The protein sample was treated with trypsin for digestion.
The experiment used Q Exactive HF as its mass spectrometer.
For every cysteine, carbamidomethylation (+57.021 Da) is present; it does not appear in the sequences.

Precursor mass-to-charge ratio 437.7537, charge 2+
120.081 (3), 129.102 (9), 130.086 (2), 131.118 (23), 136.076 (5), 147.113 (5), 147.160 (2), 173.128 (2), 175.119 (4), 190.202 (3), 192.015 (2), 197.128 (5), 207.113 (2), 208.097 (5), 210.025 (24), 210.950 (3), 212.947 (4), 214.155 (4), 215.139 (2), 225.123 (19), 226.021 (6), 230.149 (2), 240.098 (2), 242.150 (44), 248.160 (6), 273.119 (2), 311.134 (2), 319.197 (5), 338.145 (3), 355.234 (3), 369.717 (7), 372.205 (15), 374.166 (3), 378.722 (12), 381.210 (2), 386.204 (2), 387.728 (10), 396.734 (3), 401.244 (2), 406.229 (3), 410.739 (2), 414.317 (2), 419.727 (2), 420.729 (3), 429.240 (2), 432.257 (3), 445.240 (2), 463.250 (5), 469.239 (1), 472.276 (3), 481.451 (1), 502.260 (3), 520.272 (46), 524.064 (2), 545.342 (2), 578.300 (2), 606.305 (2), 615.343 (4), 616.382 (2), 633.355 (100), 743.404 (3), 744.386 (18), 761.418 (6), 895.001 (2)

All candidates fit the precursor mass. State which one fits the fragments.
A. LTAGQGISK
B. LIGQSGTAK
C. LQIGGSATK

C, namely LQIGGSATK. Ion types: b and y; matched: 4 for A, 5 for B and 11 for C.

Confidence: 99%
Peak annotations: 129.102 y1-H2O, 130.086 y1-NH3, 147.113 y1, 214.155 a2, 225.123 b2-NH3, 230.149 y2-H2O, 242.150 b2, 248.160 y2, 273.119 internal GGSA, 319.197 y3, 355.234 b3, 372.205 y8-H2O²⁺, 381.210 y8²⁺, 406.229 y4, 429.240 parent-NH3²⁺, 445.240 y5-H2O, 463.250 y5, 502.260 y6-H2O, 520.272 y6, 615.343 y7-H2O, 633.355 y7, 743.404 y8-H2O, 744.386 y8-NH3, 761.418 y8